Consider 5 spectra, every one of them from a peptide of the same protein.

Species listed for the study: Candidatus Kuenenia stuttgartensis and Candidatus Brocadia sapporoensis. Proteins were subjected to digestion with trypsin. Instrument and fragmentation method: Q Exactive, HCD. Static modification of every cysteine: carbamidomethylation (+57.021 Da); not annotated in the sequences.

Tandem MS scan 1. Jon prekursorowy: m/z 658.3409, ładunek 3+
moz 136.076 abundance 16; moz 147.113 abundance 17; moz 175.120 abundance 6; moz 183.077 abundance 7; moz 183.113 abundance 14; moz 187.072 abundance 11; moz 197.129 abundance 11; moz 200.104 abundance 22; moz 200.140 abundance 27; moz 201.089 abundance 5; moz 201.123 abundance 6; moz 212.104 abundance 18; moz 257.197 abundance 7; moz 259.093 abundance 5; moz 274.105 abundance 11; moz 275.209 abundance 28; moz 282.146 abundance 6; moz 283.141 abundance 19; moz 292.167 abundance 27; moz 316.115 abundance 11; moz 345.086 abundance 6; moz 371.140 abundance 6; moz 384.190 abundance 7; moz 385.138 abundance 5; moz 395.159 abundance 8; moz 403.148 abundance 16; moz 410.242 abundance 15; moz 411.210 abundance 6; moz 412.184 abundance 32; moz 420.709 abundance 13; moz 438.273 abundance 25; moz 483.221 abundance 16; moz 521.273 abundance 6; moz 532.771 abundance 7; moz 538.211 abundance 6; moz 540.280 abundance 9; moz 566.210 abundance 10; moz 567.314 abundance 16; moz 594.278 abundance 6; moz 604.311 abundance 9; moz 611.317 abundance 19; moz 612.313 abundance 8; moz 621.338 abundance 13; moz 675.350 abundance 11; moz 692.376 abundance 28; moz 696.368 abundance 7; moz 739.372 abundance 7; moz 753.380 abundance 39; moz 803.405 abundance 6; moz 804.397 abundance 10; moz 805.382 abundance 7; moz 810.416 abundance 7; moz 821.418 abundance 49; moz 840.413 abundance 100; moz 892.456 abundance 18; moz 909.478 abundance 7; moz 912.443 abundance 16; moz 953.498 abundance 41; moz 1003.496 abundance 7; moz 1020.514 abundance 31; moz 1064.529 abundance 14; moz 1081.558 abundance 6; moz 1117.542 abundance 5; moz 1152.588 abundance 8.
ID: (-17.03)-QVAKPNAEAQLSGEEYKK
Reliability: high
Close rivals: none
Fragment assignments: 136.076 Y immonium | 147.113 y1 | 183.077 internal AE-H2O | 183.113 a2 | 187.072 internal GE | 200.104 internal AQ | 200.140 internal AK | 201.089 internal AE | 201.123 internal LS | 212.104 internal PN | 257.197 y2-H2O | 259.093 internal EE | 274.105 internal SGE | 275.209 y2 | 282.146 b3 | 283.141 internal PNA | 292.167 internal YK | 316.115 internal GEE | 403.148 internal SGEE | 410.242 b4 | 411.210 b8 2+ | 412.184 internal PNAE | 420.709 y7 2+ | 438.273 y3 | 483.221 internal PNAEA | 532.771 y9-NH3 2+ | 567.314 y4 | 604.311 b6-NH3 | 621.338 b6 | 675.350 b7-NH3 | 692.376 b7 | 753.380 y6 | 803.405 b8-H2O | 804.397 b8-NH3 | 821.418 b8 | 840.413 y7 | 892.456 b9 | 953.498 y8 | 1003.496 b10-NH3 | 1020.514 b10 | 1064.529 y9-NH3 | 1081.558 y9 | 1152.588 y10

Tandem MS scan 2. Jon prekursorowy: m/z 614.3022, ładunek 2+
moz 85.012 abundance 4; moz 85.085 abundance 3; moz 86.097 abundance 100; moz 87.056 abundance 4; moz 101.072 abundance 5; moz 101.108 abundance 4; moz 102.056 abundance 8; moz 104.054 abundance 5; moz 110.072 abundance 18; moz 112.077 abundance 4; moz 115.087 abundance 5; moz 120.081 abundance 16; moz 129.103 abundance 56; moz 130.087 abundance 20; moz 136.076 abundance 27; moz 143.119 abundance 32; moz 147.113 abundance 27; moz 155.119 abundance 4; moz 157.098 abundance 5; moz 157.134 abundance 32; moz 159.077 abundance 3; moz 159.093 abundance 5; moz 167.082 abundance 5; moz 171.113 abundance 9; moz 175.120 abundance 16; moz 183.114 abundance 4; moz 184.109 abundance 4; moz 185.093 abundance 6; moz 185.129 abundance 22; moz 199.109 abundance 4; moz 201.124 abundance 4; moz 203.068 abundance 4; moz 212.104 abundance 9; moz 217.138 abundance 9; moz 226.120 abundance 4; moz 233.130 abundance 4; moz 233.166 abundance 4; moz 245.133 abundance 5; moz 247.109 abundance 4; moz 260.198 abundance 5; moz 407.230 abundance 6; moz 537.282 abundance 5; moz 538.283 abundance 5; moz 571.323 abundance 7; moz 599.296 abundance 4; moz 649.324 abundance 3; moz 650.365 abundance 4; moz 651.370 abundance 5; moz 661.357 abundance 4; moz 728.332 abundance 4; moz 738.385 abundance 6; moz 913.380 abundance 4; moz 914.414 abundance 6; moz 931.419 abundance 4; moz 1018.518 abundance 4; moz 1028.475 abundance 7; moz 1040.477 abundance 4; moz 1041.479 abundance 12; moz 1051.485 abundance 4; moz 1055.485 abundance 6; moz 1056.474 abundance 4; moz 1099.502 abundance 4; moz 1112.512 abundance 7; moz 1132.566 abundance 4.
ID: KANWEYFNR
Reliability: high
Close rivals: none
Fragment assignments: 87.056 N immonium | 101.108 a1 | 102.056 E immonium | 120.081 F immonium | 136.076 Y immonium | 159.093 W immonium | 175.120 y1 | 183.114 b2-NH3 | 599.296 y4 | 728.332 y5 | 914.414 y6 | 1028.475 y7 | 1099.502 y8

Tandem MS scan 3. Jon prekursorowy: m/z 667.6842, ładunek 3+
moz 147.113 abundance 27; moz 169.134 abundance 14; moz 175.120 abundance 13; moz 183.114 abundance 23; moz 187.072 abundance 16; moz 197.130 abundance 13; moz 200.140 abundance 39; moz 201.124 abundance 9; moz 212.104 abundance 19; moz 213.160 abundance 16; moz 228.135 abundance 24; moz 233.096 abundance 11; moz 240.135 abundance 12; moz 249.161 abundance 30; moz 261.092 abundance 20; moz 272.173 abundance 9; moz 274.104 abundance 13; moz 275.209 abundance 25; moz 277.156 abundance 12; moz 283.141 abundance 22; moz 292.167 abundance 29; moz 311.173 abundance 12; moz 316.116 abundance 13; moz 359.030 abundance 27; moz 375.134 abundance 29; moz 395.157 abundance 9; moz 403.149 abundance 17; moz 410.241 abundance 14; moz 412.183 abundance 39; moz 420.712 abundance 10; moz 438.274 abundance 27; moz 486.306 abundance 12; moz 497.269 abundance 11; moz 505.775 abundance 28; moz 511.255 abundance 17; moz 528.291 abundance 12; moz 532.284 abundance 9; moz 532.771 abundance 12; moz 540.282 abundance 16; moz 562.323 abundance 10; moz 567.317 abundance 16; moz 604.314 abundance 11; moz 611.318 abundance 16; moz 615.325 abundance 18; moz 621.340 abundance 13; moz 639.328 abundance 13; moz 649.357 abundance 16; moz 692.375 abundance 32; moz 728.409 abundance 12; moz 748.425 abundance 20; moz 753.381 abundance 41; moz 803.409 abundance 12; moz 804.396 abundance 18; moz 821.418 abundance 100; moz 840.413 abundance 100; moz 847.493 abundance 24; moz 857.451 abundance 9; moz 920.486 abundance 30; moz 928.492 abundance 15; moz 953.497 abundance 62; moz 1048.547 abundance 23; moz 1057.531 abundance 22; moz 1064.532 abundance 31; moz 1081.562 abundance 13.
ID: (-17.03)-QVAKPNAEVQLSGEEYKK
Reliability: high
Close rivals: none
Fragment assignments: 147.113 y1 | 183.114 a2 | 187.072 internal GE | 200.140 internal AK | 201.124 internal LS | 212.104 internal PN | 228.135 internal VQ | 274.104 internal SGE | 275.209 y2 | 283.141 internal PNA | 292.167 internal YK | 311.173 b6 2+ | 316.116 internal GEE | 403.149 internal SGEE | 410.241 b4 | 412.183 internal PNAE | 420.712 y7 2+ | 438.274 y3 | 511.255 internal PNAEV | 532.771 y9-NH3 2+ | 567.317 y4 | 604.314 b6-NH3 | 621.340 b6 | 692.375 b7 | 753.381 y6 | 803.409 b8-H2O | 804.396 b8-NH3 | 821.418 b8 | 840.413 y7 | 920.486 b9 | 953.497 y8 | 1048.547 b10 | 1064.532 y9-NH3 | 1081.562 y9

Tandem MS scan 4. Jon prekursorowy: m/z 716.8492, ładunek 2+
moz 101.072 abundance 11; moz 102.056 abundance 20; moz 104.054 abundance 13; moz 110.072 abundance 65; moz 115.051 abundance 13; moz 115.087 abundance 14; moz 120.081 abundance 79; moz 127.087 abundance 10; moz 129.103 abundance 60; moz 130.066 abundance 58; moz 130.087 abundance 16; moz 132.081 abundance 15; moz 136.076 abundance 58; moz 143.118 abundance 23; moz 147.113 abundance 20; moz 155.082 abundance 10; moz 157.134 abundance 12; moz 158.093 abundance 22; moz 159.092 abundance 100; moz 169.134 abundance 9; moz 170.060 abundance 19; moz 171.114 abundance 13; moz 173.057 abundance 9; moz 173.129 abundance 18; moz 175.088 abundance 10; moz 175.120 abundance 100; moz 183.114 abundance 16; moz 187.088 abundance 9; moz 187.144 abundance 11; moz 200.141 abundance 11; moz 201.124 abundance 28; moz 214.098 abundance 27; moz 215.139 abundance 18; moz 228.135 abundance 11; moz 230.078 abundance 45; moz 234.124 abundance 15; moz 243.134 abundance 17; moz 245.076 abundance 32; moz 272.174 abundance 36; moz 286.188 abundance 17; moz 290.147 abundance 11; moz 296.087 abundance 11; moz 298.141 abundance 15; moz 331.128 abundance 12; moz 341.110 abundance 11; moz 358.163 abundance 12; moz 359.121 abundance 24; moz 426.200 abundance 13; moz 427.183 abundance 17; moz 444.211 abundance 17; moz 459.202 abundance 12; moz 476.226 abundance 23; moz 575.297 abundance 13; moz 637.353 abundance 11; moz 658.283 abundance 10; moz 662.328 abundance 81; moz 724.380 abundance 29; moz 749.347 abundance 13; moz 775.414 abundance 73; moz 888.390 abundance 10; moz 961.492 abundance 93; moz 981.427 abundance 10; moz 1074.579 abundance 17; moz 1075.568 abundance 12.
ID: GGDELWISVWDR
Reliability: high
Close rivals: none
Fragment assignments: 102.056 E immonium | 115.051 b2 | 158.093 y1-NH3 | 159.092 W immonium | 175.120 y1 | 230.078 b3 | 290.147 y2 | 331.128 a4 | 341.110 b4-H2O | 358.163 internal DEL | 359.121 b4 | 459.202 y3-NH3 | 476.226 y3 | 575.297 y4 | 658.283 b6 | 662.328 y5 | 775.414 y6 | 961.492 y7 | 1074.579 y8

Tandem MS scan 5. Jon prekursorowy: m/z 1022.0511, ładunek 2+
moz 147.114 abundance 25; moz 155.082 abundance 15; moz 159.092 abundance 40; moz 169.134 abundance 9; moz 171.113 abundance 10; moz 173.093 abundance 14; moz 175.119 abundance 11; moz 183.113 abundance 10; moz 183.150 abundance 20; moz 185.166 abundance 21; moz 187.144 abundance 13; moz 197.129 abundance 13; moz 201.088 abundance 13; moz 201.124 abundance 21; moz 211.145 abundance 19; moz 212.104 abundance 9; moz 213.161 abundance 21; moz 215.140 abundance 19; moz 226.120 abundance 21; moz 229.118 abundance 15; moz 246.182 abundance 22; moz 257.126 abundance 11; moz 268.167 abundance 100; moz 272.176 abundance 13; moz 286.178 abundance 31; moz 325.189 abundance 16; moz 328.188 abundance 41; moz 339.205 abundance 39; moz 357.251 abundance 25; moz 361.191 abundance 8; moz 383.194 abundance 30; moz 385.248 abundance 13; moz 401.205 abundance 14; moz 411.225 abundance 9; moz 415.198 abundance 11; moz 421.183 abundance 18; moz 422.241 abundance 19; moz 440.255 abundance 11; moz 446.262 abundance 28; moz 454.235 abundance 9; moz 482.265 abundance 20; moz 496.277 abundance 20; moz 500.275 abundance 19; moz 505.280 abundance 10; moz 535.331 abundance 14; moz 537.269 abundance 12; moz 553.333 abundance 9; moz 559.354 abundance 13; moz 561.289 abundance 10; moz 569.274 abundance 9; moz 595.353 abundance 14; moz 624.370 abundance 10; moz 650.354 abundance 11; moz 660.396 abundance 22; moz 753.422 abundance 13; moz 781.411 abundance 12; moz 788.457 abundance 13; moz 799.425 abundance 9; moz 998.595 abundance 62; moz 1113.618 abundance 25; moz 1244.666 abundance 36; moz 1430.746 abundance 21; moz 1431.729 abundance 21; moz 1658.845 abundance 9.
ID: ATLVDLWMDPIQTIAEVK
Reliability: high
Close rivals: none
Fragment assignments: 147.114 y1 | 155.082 b2-H2O | 159.092 W immonium | 173.093 b2 | 183.150 internal PI-CO | 185.166 internal LV-CO | 187.144 internal TL-CO | 197.129 internal TL-H2O | 201.088 internal AE | 201.124 internal DL-CO | 211.145 internal PI | 213.161 internal LV | 215.140 internal TL | 229.118 internal DL | 246.182 y2 | 268.167 b3-H2O | 286.178 b3 | 328.188 internal LVD | 339.205 internal PIQ | 357.251 a4 | 385.248 b4 | 415.198 internal DLW | 440.255 internal PIQT | 446.262 y4 | 454.235 internal DPIQ | 482.265 b5-H2O | 500.275 b5 | 559.354 y5 | 595.353 b6-H2O | 660.396 y6 | 788.457 y7 | 998.595 y9 | 1113.618 y10 | 1244.666 y11 | 1430.746 y12 | 1658.845 y14

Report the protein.
Strongly similar to cd1 nitrite reductase NirS (nirS, Q1Q4F5, Kuenenia stuttgartiensis).

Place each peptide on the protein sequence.
QVAKPNAEAQLSGEEYKK (35-52), QVAKPNAEVQLSGEEYKK (103-120), KANWEYFNR (120-128), ATLVDLWMDPIQTIAEVK (285-302), GGDELWISVWDR (570-581).

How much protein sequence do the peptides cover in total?
Of 621 residues, they cover 74 (12%).